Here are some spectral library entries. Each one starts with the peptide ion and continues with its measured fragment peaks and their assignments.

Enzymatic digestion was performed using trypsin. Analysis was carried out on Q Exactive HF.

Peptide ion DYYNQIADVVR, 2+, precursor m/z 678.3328
[120.081,93], [127.050,37], [129.102,79], [136.076,1000] [imm. Y], [146.060,35], [147.113,49],
[158.092,41] [y1-NH3], [169.133,57], [172.071,41], [173.128,29], [175.119,281] [y1], [187.107,30],
[188.071,33], [191.081,39], [197.128,43], [201.122,27], [206.081,40], [213.088,28],
[226.082,47], [226.119,27], [233.092,104], [243.109,94] [internal-NQ], [246.181,26], [250.118,27] [internal-YN-CO],
[251.102,934] [a2], [257.160,53] [y2-NH3], [261.086,62] [b2-H2O], [274.187,82] [y2], [278.113,135] [internal-YN], [279.097,267] [b2],
[286.138,55] [internal-ADV], [295.139,32], [299.138,53] [internal-YY-CO], [300.154,28] [internal-IAD], [327.133,27] [internal-YY], [328.112,85],
[347.229,41], [356.190,26] [internal-NQI], [373.255,403] [y3], [389.146,46], [396.154,27], [406.171,80] [internal-YNQ],
[413.202,38], [424.148,27] [b3-H2O], [441.193,26], [442.163,41] [b3], [457.209,53], [475.182,30],
[488.282,167] [y4], [524.235,41], [556.206,26] [b4], [559.319,552] [y5], [672.403,390] [y6], [782.443,29] [y7-H2O],
[783.439,104] [y7-NH3], [787.419,95], [800.464,210] [y7], [879.470,27], [897.469,94], [914.505,357] [y8],
[916.500,46], [927.500,36], [1060.537,50] [y9-NH3], [1077.565,149] [y9]
Match probability: 99%

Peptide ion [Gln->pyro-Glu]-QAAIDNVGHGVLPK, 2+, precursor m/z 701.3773
[120.081,307], [129.066,104], [129.092,85], [129.102,1000] [y1-H2O], [130.066,103], [130.086,178] [y1-NH3],
[132.077,230], [136.076,411], [143.118,70], [147.113,392] [y1], [155.082,107] [a2], [156.076,74],
[157.134,182], [159.078,88], [159.092,161], [169.097,69], [169.134,152], [173.129,155],
[175.119,212], [185.129,79], [186.124,91], [187.109,112], [187.144,70], [197.129,116],
[199.108,100], [201.124,140], [204.134,125], [211.144,94], [212.103,68], [215.137,81],
[216.098,208], [218.482,88], [226.082,174], [226.118,161] [a3], [226.155,212] [y2-H2O], [229.117,271],
[230.077,71], [243.136,70], [244.130,133], [244.166,925] [y2], [300.158,92] [internal-AID], [339.202,266] [a4],
[342.202,68], [343.162,104] [internal-IDN], [351.176,103] [internal-VGHG], [357.250,143] [y3], [367.199,205] [b4], [407.239,77] [internal-HGVL],
[464.263,234], [474.305,70], [482.223,104] [b5], [563.331,83], [679.312,83], [707.419,231] [y7],
[792.400,153], [827.459,76], [828.458,76], [945.513,69], [946.454,135], [1028.474,67] [b11-NH3],
[1035.548,125] [y10], [1045.507,128] [b11], [1158.571,155] [b12], [1159.607,79]
Match probability: 99%

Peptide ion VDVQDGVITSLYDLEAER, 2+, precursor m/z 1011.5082
[120.081,368], [125.599,182], [129.102,235], [136.076,968] [imm. Y], [138.054,181], [158.569,165],
[169.097,175], [175.118,584] [y1], [186.454,170], [187.107,500] [a2], [199.477,152], [215.102,597] [b2],
[219.114,142], [228.133,379] [internal-VQ], [230.764,163], [244.092,468] [internal-QD], [269.149,194], [272.124,390] [internal-DGV],
[284.123,210], [301.115,197] [internal-QDG], [318.143,319], [343.155,288], [375.200,241] [y3], [383.155,193],
[400.180,206] [internal-VQDG], [586.281,191] [a6], [614.283,289] [b6], [617.323,884] [y5], [789.380,166], [800.405,169],
[895.407,288] [y7], [1095.526,429] [y9], [1196.578,1000] [y10], [1230.676,180], [1309.658,861] [y11], [1466.755,271],
[1580.776,352] [y14], [1922.306,229]
Match probability: 99%

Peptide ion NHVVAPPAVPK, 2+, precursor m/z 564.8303
[120.081,76], [129.102,418] [y1-H2O], [130.086,120] [y1-NH3], [141.102,65] [internal-AP-CO], [147.112,263] [y1], [162.193,36],
[166.062,110], [169.097,71] [internal-AP], [169.134,56] [internal-VP-CO], [173.057,50], [190.060,52], [197.129,88] [internal-VP],
[207.087,76], [216.076,83], [216.098,97], [216.858,40], [221.129,72], [224.116,90] [a2],
[226.155,173] [y2-H2O], [235.082,548] [b2-NH3], [240.135,49], [244.165,842] [y2], [252.109,1000] [b2], [266.150,181] [internal-APP],
[283.178,48], [301.188,52], [316.142,50], [319.214,41], [333.166,83] [b3-H2O], [334.151,130] [b3-NH3],
[337.224,193], [351.176,489] [b3], [365.219,418] [internal-VAPP], [433.218,63] [b4-NH3], [436.253,146], [450.245,150] [b4],
[464.285,50], [521.283,286] [b5], [530.253,54], [535.325,121], [608.376,299] [y6], [610.248,44],
[618.318,46], [634.391,63], [711.380,55], [778.480,99] [y8], [786.413,54]
Match probability: 99%

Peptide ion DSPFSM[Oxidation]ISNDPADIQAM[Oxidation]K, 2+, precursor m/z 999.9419
[120.081,155] [imm. F], [129.102,367] [y1-H2O], [138.055,125], [147.113,222] [y1], [175.119,118], [217.134,802],
[226.119,362], [230.150,183] [y2-CH4SO], [233.132,125], [235.075,420], [245.129,385], [254.114,129],
[282.108,428] [b3-H2O], [284.124,418] [internal-DPA], [294.148,303] [y2], [301.188,232] [y3-CH4SO], [314.149,395] [internal-SPF-H2O], [332.161,441] [internal-SPF],
[341.146,149], [348.159,152] [y3-NH3], [365.185,542] [y3], [397.197,188], [412.225,223], [419.194,124] [a4],
[429.247,329] [y4-CH4SO], [447.189,150] [b4], [461.186,286], [467.190,176], [475.234,198] [y4-H2O], [476.219,236] [y4-NH3],
[479.197,444] [internal-PFSM[Oxidation]], [493.245,534] [y4], [516.213,136] [b5-H2O], [525.269,175] [internal-PADIQ], [542.331,412] [y5-CH4SO], [564.286,147],
[581.235,255], [587.362,126], [592.281,254] [internal-PFSM[Oxidation]I], [596.305,124] [internal-PADIQA], [600.229,120], [606.330,406] [y5],
[652.267,133], [657.356,174] [y6-CH4SO], [663.245,198] [b6-H2O], [664.259,139], [679.325,165], [686.436,122],
[713.320,130], [721.353,163] [y6], [723.305,227], [825.448,1000] [y8-CH4SO], [836.380,134], [885.514,149],
[889.445,884] [y8], [908.386,187], [940.470,139] [y9-CH4SO], [965.423,147], [1004.464,124] [y9], [1054.512,124] [y10-CH4SO],
[1118.520,151] [y10], [1141.542,340], [1205.549,318] [y11], [1210.603,151]
Match probability: 99%